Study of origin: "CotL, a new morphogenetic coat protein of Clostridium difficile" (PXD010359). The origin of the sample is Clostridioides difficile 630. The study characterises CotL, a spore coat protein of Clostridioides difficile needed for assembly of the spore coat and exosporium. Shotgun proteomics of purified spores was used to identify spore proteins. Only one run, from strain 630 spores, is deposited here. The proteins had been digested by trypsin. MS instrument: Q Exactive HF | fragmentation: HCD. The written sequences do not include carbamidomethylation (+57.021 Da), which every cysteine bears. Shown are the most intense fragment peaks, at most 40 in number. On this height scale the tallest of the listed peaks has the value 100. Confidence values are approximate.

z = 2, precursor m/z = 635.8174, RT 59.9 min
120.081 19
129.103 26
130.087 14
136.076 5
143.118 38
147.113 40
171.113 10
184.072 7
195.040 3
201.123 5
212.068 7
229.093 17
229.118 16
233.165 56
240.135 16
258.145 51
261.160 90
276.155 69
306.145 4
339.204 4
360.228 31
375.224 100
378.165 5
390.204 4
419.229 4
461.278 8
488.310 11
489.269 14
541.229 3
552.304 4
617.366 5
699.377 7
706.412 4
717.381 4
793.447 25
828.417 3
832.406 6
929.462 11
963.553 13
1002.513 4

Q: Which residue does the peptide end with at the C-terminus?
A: The residue is lysine (K).

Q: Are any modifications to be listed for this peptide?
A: No, none.

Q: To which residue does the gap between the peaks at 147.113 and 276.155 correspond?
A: Peak-to-peak difference 129.042; matches glutamate (E), residue mass 129.043.

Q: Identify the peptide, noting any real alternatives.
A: NNITEFYIEK (near certain)

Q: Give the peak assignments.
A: 120.081 -> Imm-F, 129.103 -> y_1-H2O, 130.087 -> y_1-NH3, 136.076 -> Imm-Y, 147.113 -> y_1, 212.068 -> b_2-NH3, 229.093 -> b_2, 258.145 -> y_2-H2O, 276.155 -> y_2, 378.165 -> int(TEF), 541.229 -> int(TEFY), 552.304 -> y_4, 699.377 -> y_5, 828.417 -> y_6, 929.462 -> y_7